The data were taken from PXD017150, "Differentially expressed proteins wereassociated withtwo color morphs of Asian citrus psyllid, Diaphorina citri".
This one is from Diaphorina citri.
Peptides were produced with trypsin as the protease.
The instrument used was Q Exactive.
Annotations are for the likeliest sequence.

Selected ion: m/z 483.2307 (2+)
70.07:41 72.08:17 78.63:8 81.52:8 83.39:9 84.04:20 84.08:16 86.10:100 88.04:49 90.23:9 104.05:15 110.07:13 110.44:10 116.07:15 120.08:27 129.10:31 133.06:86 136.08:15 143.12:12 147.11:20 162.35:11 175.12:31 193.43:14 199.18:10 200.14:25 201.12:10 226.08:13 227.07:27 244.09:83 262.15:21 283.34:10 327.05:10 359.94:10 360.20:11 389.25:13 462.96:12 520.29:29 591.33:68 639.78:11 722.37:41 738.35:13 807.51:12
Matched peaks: 175.12 -> y1 +R; 389.25 -> y3 +LT; 520.29 -> y4 +M; 591.33 -> y5 +A; 722.37 -> y6 +M; 244.09 -> b2 +DQ; 226.08 -> b2-H2O; 227.07 -> b2-NH3; 88.04 -> a1; 84.04 -> imm(Q-NH3); 86.10 -> imm(L/I); 104.05 -> imm(M)
Likeliest peptide: DQMAMLTR
Chance of being right: 99%
PTMs: none; Theoretical neutral mass: 964.4470 Da; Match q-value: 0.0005; Neutral mass: 964.447 Da